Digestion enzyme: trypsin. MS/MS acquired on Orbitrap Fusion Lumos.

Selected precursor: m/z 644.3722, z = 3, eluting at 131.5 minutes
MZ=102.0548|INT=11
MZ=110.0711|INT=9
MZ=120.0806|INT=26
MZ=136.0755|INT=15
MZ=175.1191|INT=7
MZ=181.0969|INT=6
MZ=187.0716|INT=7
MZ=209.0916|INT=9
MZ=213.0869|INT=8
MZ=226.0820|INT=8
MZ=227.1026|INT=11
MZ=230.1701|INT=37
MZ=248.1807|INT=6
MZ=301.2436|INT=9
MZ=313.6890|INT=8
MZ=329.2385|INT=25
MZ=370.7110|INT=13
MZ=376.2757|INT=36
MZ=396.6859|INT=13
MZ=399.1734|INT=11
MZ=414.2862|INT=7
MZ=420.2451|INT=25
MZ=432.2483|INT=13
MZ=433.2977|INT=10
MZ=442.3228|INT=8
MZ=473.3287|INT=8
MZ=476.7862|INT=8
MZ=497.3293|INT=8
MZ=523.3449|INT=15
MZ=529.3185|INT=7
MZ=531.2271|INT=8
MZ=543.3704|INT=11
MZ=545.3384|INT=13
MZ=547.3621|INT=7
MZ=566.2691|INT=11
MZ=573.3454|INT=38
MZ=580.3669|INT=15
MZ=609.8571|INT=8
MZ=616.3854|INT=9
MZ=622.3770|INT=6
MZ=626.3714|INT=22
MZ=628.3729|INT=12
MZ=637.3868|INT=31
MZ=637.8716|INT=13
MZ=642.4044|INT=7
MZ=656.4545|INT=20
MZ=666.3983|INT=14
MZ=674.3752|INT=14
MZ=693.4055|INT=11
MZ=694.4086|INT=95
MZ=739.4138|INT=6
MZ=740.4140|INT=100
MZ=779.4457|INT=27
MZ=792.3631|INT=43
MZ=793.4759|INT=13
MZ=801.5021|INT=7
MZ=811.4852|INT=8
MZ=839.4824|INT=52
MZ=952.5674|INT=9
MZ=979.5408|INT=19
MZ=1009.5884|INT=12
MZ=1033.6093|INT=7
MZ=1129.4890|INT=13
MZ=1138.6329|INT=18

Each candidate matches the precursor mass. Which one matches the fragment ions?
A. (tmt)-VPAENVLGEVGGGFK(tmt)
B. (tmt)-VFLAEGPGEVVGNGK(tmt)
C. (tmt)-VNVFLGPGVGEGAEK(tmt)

A, sequence (tmt)-VPAENVLGEVGGGFK(tmt). The counts of b and y ions that match are 15 for A, 3 for B and 2 for C.

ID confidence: 99%
Fragment ions:
E immonium	102.0548
F immonium	120.0806
GE internal	187.0716
cleaved tag	230.1701
a1	301.2436
b1	329.2385
y1	376.2757
b3	497.3293
y2	523.3449
y3	580.3669
b4	626.3714
y4	637.3868
y5	694.4086
b5	740.4140
y6	793.4759
a6	811.4852
b6	839.4824
b7	952.5674
y8	979.5408
b8	1009.5884
b9	1138.6329